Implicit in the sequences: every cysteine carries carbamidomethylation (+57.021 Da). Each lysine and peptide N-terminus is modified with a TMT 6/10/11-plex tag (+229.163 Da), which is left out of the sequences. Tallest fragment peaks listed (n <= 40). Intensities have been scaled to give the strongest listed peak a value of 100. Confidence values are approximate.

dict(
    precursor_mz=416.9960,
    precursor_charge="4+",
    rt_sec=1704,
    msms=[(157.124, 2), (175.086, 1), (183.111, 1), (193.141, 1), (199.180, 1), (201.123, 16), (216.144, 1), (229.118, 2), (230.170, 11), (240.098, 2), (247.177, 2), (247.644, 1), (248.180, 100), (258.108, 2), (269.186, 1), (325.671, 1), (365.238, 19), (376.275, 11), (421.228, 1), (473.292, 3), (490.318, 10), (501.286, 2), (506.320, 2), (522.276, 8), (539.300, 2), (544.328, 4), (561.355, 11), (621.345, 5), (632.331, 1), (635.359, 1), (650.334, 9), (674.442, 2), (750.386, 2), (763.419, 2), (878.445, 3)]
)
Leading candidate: DLYEQLIANK
Confidence in the match: 99%
Modified residues: only the fixed ones
Molecular formula: C70[13C]8H127N15[15N]2O22
Precursor error: -0.1 ppm
Explained intensity: 26%
Measured neutral mass: 1663.955 Da
Residues whose order the peaks leave open: D1-Y3
Identified fragments: 376.275 is y1 | 230.170 is intact tag | 561.355 is y3 | 490.318 is y2 | 621.345 is b3 | 544.328 is y3-NH3 | 473.292 is y2-NH3 | 878.445 is b5 | 750.386 is b4 | 674.442 is y4

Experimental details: Species: Arabidopsis thaliana. The sample: material: seedling. The protease here was trypsin. Spectra were acquired by HCD fragmentation; the instrument was Q Exactive.